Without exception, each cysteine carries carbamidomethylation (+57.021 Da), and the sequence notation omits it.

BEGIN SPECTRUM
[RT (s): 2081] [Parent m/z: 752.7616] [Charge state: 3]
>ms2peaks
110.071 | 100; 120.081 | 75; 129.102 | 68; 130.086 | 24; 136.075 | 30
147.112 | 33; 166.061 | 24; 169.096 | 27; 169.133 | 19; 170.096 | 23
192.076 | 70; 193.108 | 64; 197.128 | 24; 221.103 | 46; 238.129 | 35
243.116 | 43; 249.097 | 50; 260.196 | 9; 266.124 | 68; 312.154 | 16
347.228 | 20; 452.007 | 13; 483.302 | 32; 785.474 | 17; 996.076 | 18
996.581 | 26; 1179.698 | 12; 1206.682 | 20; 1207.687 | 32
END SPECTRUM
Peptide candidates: unknown

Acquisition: This one is from Equus caballus. Sample conditions: material: synovial fluid; extract: ProteoMiner depleted. The proteins underwent trypsin digestion. Measurements were performed with Q Exactive as the instrument.